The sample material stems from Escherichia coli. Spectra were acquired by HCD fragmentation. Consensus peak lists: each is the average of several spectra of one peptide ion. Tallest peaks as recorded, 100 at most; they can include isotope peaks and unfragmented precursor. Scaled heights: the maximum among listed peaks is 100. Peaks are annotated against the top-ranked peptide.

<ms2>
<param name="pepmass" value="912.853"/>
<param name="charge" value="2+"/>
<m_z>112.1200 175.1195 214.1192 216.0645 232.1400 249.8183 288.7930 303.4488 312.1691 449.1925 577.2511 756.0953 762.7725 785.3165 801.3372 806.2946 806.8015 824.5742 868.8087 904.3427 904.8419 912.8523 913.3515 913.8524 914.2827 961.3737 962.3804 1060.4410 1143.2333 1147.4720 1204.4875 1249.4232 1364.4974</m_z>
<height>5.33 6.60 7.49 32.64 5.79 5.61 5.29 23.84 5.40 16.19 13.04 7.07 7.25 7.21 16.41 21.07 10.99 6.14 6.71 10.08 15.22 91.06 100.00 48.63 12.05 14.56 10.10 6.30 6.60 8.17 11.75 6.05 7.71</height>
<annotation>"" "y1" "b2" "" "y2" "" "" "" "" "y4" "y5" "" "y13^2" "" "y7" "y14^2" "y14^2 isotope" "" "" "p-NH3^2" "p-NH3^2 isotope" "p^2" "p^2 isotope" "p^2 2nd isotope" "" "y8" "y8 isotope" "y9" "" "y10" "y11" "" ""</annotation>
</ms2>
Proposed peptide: VNSC[+57.0215]C[+57.0215]GSVC[+57.0215]SHQGC[+57.0215]GR, 0.99
PTMs: carbamidomethylation on C4, carbamidomethylation on C5, carbamidomethylation on C9 and carbamidomethylation on C14 | Formula: C66H109N27O26S4 | Calculated mass: 1823.6920 Da | Bonds covered: 11 of 15